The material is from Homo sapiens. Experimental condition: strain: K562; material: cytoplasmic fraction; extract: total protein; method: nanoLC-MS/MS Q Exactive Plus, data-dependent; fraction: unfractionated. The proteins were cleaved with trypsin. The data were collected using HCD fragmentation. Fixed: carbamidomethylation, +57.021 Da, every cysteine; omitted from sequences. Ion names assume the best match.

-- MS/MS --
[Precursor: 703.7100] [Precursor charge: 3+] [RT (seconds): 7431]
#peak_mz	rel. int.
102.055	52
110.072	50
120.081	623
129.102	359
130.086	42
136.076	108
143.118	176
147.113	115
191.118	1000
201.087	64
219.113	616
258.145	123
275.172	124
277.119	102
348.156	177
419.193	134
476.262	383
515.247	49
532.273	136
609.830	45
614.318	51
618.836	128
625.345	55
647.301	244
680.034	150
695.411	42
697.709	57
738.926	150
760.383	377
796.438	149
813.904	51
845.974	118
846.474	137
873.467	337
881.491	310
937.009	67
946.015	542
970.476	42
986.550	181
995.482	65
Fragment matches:
ion	m/z
y1 +K	147.113
y2 +Q	275.172
y4 +QE	532.273
y5 +D	647.301
y6 +L	760.383
y7 +L	873.467
y8 +L	986.550
y12++	738.926
y13++ +D	796.438
y14++ +V	845.974
y15++ +A	881.491
y16++ +E	946.015
y17+++ +F	680.034
b2 +AF	219.113
b3 +E	348.156
b4 +A	419.193
b9	995.482
b11++ +KL	618.836
y1-H2O	129.102
y1-NH3	130.086
y2-NH3	258.145
y4-NH3	515.247
y16-H2O++	937.009
b11-H2O++	609.830
a2	191.118
precursor-H2O+++	697.709
internal EA	201.087
internal FE	277.119
E immonium	102.055
F immonium	120.081
Y immonium	136.076
y14++ isotope	846.474
Leading candidate: AFEAVDKAYKLLLDQEQK
Confidence: 99%
Molecular formula: C96H153N23O30 | Intensity explained: 89% | Bond coverage: 14 of 17 | Protein: DnaJ homolog subfamily C member 8 (DNAJC8, O75937) | Location: 99-116 | Protein's organism: Homo sapiens | Precursor neutral mass: 2108.108 Da | Residues the ladder does not order: K7-Y9, Q15-E16